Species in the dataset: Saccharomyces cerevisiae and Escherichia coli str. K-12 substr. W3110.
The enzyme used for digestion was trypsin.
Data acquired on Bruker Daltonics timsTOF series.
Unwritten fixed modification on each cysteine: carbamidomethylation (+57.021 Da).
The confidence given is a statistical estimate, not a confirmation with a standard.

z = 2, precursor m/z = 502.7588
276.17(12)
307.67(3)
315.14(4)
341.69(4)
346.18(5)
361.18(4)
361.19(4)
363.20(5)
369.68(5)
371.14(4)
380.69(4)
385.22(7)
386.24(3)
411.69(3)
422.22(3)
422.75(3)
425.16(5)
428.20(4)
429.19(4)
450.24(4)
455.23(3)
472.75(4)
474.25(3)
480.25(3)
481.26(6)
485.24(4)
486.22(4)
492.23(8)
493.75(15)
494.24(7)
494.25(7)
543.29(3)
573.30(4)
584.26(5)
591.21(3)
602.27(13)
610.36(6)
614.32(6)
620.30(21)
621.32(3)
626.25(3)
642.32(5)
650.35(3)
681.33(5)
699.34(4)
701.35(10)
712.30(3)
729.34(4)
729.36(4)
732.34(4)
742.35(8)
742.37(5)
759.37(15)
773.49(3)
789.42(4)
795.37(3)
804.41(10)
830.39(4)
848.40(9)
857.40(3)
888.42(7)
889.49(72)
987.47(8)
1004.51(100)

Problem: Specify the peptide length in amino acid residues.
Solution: Its length is 8 residues.

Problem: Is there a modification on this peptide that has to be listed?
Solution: No, there is none to report.

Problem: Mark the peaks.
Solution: 276.17 = y2 +TR; 363.20 = y3 +S; 492.23 = y4 +E; 620.30 = y5 +Q; 889.49 = y7 +IR; 385.22 = b3 +DIR; 642.32 = b5 +QE; 729.36 = b6 +S; 830.39 = b7 +T; 759.37 = y6-NH3; 493.75 = prec-H2O 2+; 494.25 = prec-NH3 2+; 1004.51 = prec

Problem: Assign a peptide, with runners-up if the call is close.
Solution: {"DIRQESTR": "99%"}

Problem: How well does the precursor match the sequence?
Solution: The calculated m/z comes out at 502.7596, for an error of -1.6 ppm.

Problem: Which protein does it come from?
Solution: Phosphoenolpyruvate carboxylase (ppc, Q8X743, Escherichia coli), residues 394 to 401.